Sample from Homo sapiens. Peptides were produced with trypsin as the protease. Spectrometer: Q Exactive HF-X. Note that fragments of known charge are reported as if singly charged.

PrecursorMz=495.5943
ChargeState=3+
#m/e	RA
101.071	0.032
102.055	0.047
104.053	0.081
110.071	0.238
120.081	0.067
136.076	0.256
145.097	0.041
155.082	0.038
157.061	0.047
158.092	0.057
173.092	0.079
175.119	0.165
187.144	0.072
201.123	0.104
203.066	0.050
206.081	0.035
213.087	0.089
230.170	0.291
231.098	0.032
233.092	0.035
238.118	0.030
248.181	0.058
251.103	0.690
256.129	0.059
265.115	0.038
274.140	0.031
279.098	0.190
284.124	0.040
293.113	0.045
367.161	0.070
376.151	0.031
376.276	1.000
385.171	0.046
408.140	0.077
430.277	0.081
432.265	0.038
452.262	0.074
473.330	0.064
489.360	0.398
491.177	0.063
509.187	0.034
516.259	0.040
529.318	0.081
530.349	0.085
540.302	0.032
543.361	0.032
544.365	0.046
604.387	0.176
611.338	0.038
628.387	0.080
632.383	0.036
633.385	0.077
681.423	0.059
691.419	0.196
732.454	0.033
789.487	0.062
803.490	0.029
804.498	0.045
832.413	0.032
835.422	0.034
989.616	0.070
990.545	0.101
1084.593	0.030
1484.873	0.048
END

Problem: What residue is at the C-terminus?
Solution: It is lysine (K).

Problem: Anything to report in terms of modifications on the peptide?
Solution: Yes. To report: a TMT 6/10/11-plex tag on K11.

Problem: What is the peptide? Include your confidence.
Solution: DYETATLSDIK(tmt) (prob. 99%)

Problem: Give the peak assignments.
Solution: y1 = 376.276; y2 = 489.360; y3 = 604.387; y4 = 691.419; y5 = 804.498; b2 = 279.098; b3 = 408.140; b4 = 509.187; b4-H2O = 491.177; a2 = 251.103; TA-CO internal = 145.097; TA-H2O internal = 155.082; TA internal = 173.092; LS internal = 201.123; SD internal = 203.066; ET-H2O internal = 213.087; ET internal = 231.098; TAT-H2O internal = 256.129; TAT internal = 274.140; YE internal = 293.113; imm. E = 102.055; imm. Y = 136.076; cleaved tag = 230.170

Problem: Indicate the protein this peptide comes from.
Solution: Alpha-actinin-4 (ACTN4, O43707), residues 440 to 450.

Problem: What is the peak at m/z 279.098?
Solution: The signal at m/z 279.098 is annotated b2: the first 2 residues (DY), charge 1+.

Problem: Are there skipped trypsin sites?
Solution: The peptide contains none.

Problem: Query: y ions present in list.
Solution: y1, y2, y3, y4 and y5.